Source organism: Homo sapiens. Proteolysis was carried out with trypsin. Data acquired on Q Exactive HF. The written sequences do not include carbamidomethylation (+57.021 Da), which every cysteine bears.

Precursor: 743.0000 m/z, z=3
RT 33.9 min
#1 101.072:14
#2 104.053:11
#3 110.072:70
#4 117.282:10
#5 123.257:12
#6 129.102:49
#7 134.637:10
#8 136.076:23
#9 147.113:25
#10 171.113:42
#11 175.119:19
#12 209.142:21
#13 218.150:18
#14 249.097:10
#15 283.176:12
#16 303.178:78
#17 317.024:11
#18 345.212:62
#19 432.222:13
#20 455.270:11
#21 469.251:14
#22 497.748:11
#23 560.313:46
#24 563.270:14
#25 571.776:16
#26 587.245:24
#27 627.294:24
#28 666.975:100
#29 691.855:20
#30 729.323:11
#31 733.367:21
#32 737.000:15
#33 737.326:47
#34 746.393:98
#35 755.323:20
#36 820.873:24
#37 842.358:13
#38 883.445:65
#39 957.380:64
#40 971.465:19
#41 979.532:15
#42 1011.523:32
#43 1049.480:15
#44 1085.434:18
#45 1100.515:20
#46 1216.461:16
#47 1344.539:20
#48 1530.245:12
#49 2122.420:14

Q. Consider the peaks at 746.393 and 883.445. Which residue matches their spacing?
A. Taking the difference yields 137.052, in agreement with histidine (H), residue mass 137.059.

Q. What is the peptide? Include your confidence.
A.
- [Acetyl]-ADSRDPASDQMQHWKEQR	almost certain, 99%

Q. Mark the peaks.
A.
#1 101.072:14 immonium Q
#2 104.053:11 immonium M
#3 110.072:70 immonium H
#4 117.282:10 n/a
#5 123.257:12 n/a
#6 129.102:49 n/a
#7 134.637:10 n/a
#8 136.076:23 n/a
#9 147.113:25 n/a
#10 171.113:42 n/a
#11 175.119:19 y1
#12 209.142:21 n/a
#13 218.150:18 n/a
#14 249.097:10 n/a
#15 283.176:12 n/a
#16 303.178:78 y2
#17 317.024:11 n/a
#18 345.212:62 n/a
#19 432.222:13 y3
#20 455.270:11 n/a
#21 469.251:14 n/a
#22 497.748:11 y7-NH3^2
#23 560.313:46 y4
#24 563.270:14 y8-NH3^2
#25 571.776:16 y8^2
#26 587.245:24 b5
#27 627.294:24 y9-NH3^2
#28 666.975:100 y16^3
#29 691.855:20 n/a
#30 729.323:11 n/a
#31 733.367:21 n/a
#32 737.000:15 parent-H2O^3
#33 737.326:47 parent-NH3^3
#34 746.393:98 y5
#35 755.323:20 b7
#36 820.873:24 y13^2
#37 842.358:13 b8
#38 883.445:65 y6
#39 957.380:64 b9
#40 971.465:19 n/a
#41 979.532:15 n/a
#42 1011.523:32 y7
#43 1049.480:15 n/a
#44 1085.434:18 b10
#45 1100.515:20 n/a
#46 1216.461:16 b11
#47 1344.539:20 b12
#48 1530.245:12 n/a
#49 2122.420:14 n/a